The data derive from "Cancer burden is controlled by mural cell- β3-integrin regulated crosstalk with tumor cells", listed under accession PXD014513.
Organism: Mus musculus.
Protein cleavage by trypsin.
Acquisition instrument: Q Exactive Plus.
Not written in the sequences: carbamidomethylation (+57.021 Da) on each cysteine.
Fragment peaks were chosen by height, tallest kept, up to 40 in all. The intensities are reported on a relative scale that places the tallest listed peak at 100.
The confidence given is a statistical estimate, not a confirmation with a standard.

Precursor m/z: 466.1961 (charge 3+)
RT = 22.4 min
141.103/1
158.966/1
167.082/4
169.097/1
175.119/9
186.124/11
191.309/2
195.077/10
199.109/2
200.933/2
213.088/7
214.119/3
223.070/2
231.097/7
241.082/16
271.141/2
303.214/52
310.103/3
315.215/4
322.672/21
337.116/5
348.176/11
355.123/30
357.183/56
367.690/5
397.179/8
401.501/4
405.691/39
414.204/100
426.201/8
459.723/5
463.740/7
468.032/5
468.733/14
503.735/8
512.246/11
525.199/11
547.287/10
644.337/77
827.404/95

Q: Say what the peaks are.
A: 175.12 [y1 +R], 303.21 [y2 +K], 547.29 [y4 +ED], 644.34 [y5 +P], 322.67 [y5++], 357.18 [y6-H3PO4++], 827.40 [y7-H3PO4], 414.20 [y7-H3PO4++], 463.74 [y8-H3PO4++], 241.08 [b2-H2O], 355.12 [b3-H2O], 231.10 [a2], 186.12 [internal NV-CO], 214.12 [internal NV]

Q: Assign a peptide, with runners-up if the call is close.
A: EENVNS(ph)PEDKR
Chance of being right: 99%

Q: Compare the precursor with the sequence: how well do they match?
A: The calculated m/z equals 466.1962; accordingly, the error equals -0.2 ppm.

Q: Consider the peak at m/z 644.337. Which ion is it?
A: That peak, m/z 644.337, is y5: the last 5 residues (PEDKR), charge 1+.

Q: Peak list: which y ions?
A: y1, y2, y4 and y5.

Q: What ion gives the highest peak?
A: The ion at m/z 414.204 is y7-H3PO4++, corresponding to the last 7 residues (NSPEDKR), charge 2+ after loss of phosphoric acid.